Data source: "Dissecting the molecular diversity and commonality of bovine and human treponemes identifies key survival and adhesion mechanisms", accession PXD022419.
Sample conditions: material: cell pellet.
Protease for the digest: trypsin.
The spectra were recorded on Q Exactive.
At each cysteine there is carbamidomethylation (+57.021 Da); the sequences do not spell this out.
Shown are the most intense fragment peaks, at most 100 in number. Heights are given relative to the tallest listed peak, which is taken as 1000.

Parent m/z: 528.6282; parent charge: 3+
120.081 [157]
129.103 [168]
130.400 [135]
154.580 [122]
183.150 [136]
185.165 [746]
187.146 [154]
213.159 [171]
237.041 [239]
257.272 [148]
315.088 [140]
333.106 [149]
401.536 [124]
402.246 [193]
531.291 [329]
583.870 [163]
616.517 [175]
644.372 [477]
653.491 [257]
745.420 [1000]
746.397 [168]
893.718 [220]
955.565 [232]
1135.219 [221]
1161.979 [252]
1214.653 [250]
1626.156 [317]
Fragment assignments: 402.246 y3 +NLR, 531.291 y4 +E, 644.372 y5 +I, 745.420 y6 +T, 955.565 y8 +PL, 213.159 b2 +LV, 185.165 a2
Candidates:
#1 LVEEGTPLTIENLR (prob. 0.90)
Formula: C69H118N18O24; Mass error: +3.9 ppm; Explained intensity: 46%; Protein match: Oligopeptidase F (HMPREF9195_00828, A0AA87NN43); Protein positions: 482-495; Neutral mass: 1582.863 Da